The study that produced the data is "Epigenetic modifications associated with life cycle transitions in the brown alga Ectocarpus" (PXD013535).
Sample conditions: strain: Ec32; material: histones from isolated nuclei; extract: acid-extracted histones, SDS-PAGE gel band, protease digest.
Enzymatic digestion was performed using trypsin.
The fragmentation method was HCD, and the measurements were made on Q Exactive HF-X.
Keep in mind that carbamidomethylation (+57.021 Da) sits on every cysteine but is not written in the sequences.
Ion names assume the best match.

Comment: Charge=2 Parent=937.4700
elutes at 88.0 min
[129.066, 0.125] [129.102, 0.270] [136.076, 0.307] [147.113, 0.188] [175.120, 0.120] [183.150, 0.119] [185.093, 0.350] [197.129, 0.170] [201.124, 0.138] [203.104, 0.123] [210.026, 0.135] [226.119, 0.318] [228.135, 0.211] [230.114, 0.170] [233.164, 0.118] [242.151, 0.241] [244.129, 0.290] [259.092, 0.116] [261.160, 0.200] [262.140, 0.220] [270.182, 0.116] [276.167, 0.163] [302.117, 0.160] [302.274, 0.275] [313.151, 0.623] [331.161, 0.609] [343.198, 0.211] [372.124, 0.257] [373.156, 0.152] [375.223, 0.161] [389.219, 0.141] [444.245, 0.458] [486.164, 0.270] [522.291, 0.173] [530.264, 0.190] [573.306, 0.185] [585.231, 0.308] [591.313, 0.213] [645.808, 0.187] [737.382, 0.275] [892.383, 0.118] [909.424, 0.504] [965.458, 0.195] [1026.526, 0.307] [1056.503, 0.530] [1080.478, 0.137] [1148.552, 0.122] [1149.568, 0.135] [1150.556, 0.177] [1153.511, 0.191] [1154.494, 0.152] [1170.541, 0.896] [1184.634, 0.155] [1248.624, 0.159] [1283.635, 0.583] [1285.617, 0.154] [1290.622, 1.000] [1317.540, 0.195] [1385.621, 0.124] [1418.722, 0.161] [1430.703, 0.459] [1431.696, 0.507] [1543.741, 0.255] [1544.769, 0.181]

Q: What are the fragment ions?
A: 129.102 y1-H2O | 147.113 y1 | 185.093 b2-H2O | 203.104 b2 | 228.135 internal IN | 230.114 internal TQ | 233.164 internal LF-CO | 242.151 internal QL | 244.129 y2-H2O | 261.160 internal LF | 262.140 y2 | 313.151 b3-H2O | 331.161 b3 | 343.198 internal TQL | 375.223 y3 | 389.219 internal QLF | 444.245 b4 | 522.291 y4 | 573.306 b5-H2O | 591.313 b5 | 737.382 y6 | 909.424 y8 | 1056.503 y9 | 1153.511 y10-NH3 | 1170.541 y10 | 1283.635 y11 | 1430.703 y12 | 1431.696 y12 13C

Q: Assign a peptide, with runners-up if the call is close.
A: TTQLFINFGDNTFLDK
Estimated confidence: 0.99

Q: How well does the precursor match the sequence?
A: theoretical_mz=937.4702; error=-0.2 ppm.

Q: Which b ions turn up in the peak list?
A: b2, b3, b4 and b5.